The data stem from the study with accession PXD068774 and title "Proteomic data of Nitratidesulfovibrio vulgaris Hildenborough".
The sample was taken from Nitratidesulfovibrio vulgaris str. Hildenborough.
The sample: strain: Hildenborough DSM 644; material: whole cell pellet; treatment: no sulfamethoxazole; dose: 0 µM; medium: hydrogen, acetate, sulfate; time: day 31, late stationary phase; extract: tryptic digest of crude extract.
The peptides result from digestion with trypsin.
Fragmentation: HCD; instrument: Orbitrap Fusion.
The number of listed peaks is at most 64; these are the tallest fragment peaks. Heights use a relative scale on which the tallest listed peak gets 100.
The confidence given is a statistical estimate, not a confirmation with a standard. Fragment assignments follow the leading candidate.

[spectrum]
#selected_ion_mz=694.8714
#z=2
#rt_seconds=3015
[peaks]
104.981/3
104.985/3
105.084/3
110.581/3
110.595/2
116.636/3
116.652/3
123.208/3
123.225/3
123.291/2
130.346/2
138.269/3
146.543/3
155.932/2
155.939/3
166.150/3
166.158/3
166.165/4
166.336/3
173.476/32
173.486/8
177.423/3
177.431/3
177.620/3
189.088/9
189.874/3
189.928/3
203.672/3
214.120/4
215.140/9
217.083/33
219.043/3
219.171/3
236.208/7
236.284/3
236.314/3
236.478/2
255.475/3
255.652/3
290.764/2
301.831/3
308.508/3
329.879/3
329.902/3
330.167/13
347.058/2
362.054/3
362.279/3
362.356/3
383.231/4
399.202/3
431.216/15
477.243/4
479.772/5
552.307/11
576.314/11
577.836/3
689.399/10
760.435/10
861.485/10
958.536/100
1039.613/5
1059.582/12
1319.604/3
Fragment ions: y5 = 477.243, y6 = 576.314, y7 = 689.399, y8 = 760.435, y9 = 861.485, y10 = 958.536, y10^2 = 479.772, y11 = 1059.582, b2 = 217.083, b3 = 330.167, b4 = 431.216, y12-H2O^2 = 577.836, a2 = 189.088, internal LT = 215.140, internal PTAI = 383.231
Proposed sequence: SELTPTAIVTGGSR
Certainty: 99%
Mods: none
Formula: C58H101N17O22
Calculated monoisotopic mass: 1387.7307 Da
Explained intensity: 57%
Bond coverage: 8 of 13
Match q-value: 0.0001
From protein: 3-oxoacyl-[acyl-carrier-protein] reductase (fabG, Q72CS7)
Residues: 2-15
Organism: Nitratidesulfovibrio vulgaris
Precursor neutral mass: 1387.728 Da
Stretches of unproven order: S1-E2, T10-R14